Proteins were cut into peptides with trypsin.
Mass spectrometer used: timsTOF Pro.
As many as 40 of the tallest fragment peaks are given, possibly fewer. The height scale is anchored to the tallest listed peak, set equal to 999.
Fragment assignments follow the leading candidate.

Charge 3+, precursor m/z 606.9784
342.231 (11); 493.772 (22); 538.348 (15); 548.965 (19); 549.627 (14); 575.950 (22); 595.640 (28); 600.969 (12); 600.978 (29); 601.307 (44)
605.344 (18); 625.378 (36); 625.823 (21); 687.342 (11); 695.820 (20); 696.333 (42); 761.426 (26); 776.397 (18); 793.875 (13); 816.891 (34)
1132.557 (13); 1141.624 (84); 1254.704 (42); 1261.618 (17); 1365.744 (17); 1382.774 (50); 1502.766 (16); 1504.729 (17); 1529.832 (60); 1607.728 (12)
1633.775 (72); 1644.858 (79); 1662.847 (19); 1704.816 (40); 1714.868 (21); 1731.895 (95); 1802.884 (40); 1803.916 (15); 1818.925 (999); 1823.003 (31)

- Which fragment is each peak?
  y4 = 538.348; precursor-H2O^3 = 600.978; precursor-NH3^3 = 601.307; y5 = 625.378; y9 = 1141.624; y10 = 1254.704; y11-NH3 = 1365.744; y11 = 1382.774; y12 = 1529.832; y13 = 1644.858; y14-NH3 = 1714.868; y14 = 1731.895; precursor = 1818.925

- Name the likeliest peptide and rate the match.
  SSDFQLHELHSHLLR, 99%

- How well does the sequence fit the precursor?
  The calculated value is m/z 606.9797, and the resulting error is -2.1 ppm.

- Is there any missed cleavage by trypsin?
  None were missed.